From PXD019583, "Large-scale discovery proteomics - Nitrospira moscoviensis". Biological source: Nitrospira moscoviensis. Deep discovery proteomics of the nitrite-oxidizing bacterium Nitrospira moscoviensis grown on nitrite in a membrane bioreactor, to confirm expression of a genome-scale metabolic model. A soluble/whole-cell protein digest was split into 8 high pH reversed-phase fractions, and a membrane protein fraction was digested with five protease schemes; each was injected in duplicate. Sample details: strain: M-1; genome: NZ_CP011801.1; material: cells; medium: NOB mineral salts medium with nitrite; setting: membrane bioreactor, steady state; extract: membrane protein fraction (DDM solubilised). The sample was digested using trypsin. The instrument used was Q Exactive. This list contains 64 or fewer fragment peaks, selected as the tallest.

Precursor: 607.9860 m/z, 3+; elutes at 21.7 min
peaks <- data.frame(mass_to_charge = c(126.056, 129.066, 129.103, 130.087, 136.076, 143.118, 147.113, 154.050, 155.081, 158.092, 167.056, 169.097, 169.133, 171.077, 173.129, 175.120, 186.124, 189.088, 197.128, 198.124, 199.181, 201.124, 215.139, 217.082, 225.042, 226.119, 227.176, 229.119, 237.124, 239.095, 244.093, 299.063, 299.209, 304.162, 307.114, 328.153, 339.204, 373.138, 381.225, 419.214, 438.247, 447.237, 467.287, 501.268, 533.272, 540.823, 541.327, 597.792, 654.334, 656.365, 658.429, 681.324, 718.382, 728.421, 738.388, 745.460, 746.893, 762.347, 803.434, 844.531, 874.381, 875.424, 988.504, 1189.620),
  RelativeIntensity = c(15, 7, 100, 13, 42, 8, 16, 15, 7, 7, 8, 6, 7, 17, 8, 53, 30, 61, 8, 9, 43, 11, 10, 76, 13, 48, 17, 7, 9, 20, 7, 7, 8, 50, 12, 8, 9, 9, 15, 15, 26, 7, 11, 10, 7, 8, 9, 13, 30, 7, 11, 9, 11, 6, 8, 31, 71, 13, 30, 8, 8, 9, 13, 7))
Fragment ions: 175.120 (y1 +R) | 304.162 (y2 +E) | 681.324 (y5 +TFE) | 419.214 (y6++ +R) | 533.272 (y8++ +LD) | 597.792 (y9++ +E) | 654.334 (y10++ +I) | 718.382 (y11++ +K) | 746.893 (y12++ +G) | 803.434 (y13++ +I) | 217.082 (b2 +SE) | 158.092 (y1-NH3) | 189.088 (a2) | 299.209 (internal IGK)
What it could be:
1. SEIGKIELDRTFEER, probability 99%
Chemical formula: C78H128N22O28
Monoisotopic mass: 1820.9268 Da
Error: +5.1 ppm
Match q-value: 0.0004
Protein: Stomatin-like protein 2 (Stoml, A0A0K2GK56)
Taxon: Nitrospira moscoviensis
Precursor neutral mass: 1820.936 Da
Order not shown by the fragments: S1-E2, L8-D9, T11-E13